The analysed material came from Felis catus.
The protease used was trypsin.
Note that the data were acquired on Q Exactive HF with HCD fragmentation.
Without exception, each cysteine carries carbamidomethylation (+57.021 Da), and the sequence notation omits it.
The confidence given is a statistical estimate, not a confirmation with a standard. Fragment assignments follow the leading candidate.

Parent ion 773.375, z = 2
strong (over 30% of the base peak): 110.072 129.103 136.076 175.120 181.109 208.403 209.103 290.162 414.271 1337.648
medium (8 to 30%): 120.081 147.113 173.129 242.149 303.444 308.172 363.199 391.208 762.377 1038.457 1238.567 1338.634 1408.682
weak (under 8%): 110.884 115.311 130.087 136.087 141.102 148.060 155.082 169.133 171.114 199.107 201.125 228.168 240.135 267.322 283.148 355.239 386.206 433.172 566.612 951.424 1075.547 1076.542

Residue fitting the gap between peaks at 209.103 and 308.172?
Measured gap 99.069 versus residue mass 99.068: a match to valine (V).

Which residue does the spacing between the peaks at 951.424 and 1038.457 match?
Subtraction gives 87.033, which matches the residue mass of serine (S) (87.032).

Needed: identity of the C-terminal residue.
Arginine, R.

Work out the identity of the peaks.
209.103 [b2]; 110.072 [H immonium]; 181.109 [a2]; 290.162 [b3-18]; 1337.648 [y11]; 136.076 [Y immonium]; 175.120 [y1]; 363.199 [y3]; 1238.567 [y10]; 1038.457 [y8]; 1408.682 [y12]; 120.081 [F immonium]; 308.172 [b3]; 173.129 [VT-28 internal]; 391.208 [b4-18]; 951.424 [y7]; 201.125 [VT internal]; 171.114 [AV internal]

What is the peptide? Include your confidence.
1. HAVTVSYFYDSTR (high)

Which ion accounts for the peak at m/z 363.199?
The signal at m/z 363.199 corresponds to y3, namely the last 3 residues (STR), charge 1+.

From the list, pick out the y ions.
y1, y3, y7, y8, y10, y11 and y12.